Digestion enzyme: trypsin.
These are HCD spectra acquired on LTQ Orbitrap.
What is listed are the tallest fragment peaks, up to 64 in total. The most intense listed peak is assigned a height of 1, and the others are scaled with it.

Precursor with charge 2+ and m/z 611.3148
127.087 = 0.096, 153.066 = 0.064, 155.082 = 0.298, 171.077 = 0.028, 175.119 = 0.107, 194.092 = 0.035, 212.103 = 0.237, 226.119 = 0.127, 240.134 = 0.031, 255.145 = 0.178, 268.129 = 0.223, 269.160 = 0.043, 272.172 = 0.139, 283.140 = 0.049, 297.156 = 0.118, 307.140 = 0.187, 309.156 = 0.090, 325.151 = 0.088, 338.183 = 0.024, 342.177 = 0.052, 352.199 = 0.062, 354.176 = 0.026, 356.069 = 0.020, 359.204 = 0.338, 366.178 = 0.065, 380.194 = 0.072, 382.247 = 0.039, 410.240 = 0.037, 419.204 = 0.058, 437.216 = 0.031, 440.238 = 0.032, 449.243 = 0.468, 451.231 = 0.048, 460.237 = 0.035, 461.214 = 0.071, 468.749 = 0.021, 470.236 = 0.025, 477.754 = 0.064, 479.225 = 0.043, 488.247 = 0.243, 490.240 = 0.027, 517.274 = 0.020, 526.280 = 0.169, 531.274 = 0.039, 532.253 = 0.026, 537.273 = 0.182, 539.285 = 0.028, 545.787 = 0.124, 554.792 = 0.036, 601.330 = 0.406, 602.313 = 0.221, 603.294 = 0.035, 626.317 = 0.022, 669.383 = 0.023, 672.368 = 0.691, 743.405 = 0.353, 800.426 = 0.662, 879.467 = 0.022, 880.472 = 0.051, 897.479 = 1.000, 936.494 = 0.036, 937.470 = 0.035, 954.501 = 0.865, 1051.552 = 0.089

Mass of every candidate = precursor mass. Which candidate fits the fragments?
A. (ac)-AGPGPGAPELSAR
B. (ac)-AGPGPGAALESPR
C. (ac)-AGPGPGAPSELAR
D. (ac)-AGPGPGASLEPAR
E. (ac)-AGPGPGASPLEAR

B
b and y ion matches: 15 for A, 19 for B, 15 for C, 15 for D and 15 for E.

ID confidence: 99%
Annotation: 127.09 [int. GP-CO], 153.07 [b2-H2O], 155.08 [int. GP], 171.08 [b2], 175.12 [y1], 212.10 [int. GPG], 226.12 [int. PGA], 240.13 [a3], 255.15 [y2-NH3], 268.13 [b3], 272.17 [y2], 283.14 [int. GPGA], 297.16 [a4], 307.14 [b4-H2O], 309.16 [int. GPGP], 325.15 [b4], 342.18 [y3-NH3], 359.20 [y3], 380.19 [int. PGPGA], 410.24 [int. PGAAL], 440.24 [y9-H2O^2], 449.24 [y9^2], 451.23 [a6], 461.21 [b6-H2O], 468.75 [y10-H2O^2], 470.24 [y4-H2O], 477.75 [y10^2], 479.23 [b6], 488.25 [y4], 517.27 [y11-H2O^2], 526.28 [y11^2], 532.25 [b7-H2O], 539.29 [int. PGAALE], 545.79 [y12-H2O^2], 554.79 [y12^2], 601.33 [y5], 602.31 [p-H2O^2], 603.29 [b8-H2O], 672.37 [y6], 743.41 [y7], 800.43 [y8], 879.47 [y9-H2O], 897.48 [y9], 936.49 [y10-H2O], 937.47 [y10-NH3], 954.50 [y10], 1051.55 [y11]